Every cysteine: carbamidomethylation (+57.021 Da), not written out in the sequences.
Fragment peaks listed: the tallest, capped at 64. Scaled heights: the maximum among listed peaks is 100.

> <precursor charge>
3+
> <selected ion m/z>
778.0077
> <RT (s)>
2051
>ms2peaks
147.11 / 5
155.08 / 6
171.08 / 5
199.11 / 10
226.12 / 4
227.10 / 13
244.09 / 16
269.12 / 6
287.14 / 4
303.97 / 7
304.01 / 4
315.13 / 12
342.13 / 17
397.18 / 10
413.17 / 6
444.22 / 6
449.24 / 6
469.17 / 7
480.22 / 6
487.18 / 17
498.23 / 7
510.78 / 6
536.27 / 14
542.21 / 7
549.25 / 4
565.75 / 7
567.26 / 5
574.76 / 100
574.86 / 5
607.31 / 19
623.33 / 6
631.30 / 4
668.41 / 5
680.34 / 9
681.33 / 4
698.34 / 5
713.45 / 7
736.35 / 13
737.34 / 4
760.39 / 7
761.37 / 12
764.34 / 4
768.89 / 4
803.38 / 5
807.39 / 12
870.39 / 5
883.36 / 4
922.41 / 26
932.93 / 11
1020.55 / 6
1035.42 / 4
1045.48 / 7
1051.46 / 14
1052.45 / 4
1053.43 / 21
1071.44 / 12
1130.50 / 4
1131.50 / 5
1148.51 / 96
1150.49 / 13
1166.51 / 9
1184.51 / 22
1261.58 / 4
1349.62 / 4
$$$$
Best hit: GDAAGDPGNQTSIPEDAEASGGSTK (confidence 0.99)
Molecular formula: C92H146N28O43
Calculated monoisotopic mass: 2331.0099 Da
Share of listed intensity explained: 75%
Bonds covered: 14 of 24
Source protein: A-kinase anchoring protein 12 (AKAP12, A0A3Q1MSB2)
Taxon: Bos taurus
Stretches of unproven order: G1-A3, G5-D6, P7-Q10, T11-S12, G21-T24
Assigned peaks: y12 2+ (574.76), y12 (1148.51), y10 (922.41), b13 (1184.51), b12-H2O (1053.43), y7 (607.31), b6 (487.18), PED internal (342.13), b3 (244.09), y11 (1051.46), y6 (536.27), y8 (736.35), PE internal (227.10), y9 (807.39), b4 (315.13), b12 (1071.44), PE-CO internal (199.11), PGNQ internal (397.18), b13-H2O (1166.51), PEDAE internal (542.21), y12-H2O 2+ (565.75), PGNQT internal (498.23), b6-H2O (469.17), y5 (449.24), PG internal (155.08), PEDA internal (413.17), PGN internal (269.12), y12-H2O M+1 (1131.50), y1 (147.11), y12-H2O (1130.50), y13 (1261.58), a4 (287.14), b10 (883.36), y13 2+ (631.30)

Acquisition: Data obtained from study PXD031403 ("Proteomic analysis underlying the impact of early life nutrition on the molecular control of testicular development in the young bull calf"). organism=Bos taurus. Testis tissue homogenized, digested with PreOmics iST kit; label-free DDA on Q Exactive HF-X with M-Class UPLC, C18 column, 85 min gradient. The sample: material: testes parenchyma. The digesting enzyme was trypsin. The data were collected using HCD fragmentation.